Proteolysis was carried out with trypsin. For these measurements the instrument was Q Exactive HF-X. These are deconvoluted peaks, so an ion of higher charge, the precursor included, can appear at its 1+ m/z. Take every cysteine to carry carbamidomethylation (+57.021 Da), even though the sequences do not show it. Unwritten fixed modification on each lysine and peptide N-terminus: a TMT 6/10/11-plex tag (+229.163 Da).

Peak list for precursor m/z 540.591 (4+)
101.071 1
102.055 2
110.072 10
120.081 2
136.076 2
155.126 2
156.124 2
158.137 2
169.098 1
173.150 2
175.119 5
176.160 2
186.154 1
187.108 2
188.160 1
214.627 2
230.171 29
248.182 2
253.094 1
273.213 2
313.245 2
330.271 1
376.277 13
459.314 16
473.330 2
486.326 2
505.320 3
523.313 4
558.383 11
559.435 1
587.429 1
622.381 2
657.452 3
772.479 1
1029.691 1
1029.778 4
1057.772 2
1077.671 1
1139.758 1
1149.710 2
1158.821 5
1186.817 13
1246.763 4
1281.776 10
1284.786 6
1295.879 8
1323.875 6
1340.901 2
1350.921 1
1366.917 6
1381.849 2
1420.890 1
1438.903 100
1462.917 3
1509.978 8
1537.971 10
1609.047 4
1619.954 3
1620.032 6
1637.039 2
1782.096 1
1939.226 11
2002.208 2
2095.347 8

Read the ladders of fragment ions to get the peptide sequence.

The precursor m/z of 540.591 at charge 4+ translates to a neutral mass of 2158.335 Da.

y ladder, read from the C-terminal end, beginning with water plus a proton (19.018):
y1 376.277: +357.259 = K(+229.16)
y2 523.313: +147.036 = M(+15.99)
y3 622.381: +99.068 = V
Step from the last y ion to MH+: 1536.96 = a stretch that the mass alone does not identify

Start at 1.007 (a proton) and follow the b series from the N-terminus:
b1 587.429: +586.422 = K(+229.16) with the terminal +229.16
b3 1057.772: +470.343 = possibly K(+229.16) + L/I
b4 1186.817: +129.045 = E
b5 1323.875: +137.058 = H
b6 1438.903: +115.028 = D
b7 1537.971: +99.068 = V
b8 1637.039: +99.068 = V
Going from the last b ion to the whole peptide (MH+ minus water): 504.29 = possibly K(+229.16) + M(+15.99)

These steps get as far as K<gap 470.343>EHDVVM[Oxidation]K, leaving the gaps open.

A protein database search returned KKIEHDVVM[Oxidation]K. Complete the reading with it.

470.343 = K[TMT6plex]I (calculated 470.342)
The whole peptide comes to 2158.332 Da, against 2158.335 measured.

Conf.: firm
Marked peaks:
m/z 376.277: y1
m/z 523.313: y2
m/z 622.381: y3
m/z 587.429: b1
m/z 1057.772: b3
m/z 1186.817: b4
m/z 1323.875: b5
m/z 1438.903: b6
m/z 1537.971: b7
m/z 1637.039: b8
m/z 459.314: y2-CH4SO
m/z 558.383: y3-CH4SO
m/z 657.452: y4-CH4SO
m/z 772.479: y5-CH4SO
m/z 1420.890: b6-H2O
m/z 559.435: a1
m/z 1029.778: a3
m/z 1158.821: a4
m/z 1295.879: a5
m/z 1509.978: a7
m/z 1609.047: a8
m/z 253.094: internal-HD
m/z 102.055: imm(E)
m/z 110.072: imm(H)
m/z 230.171: tag ion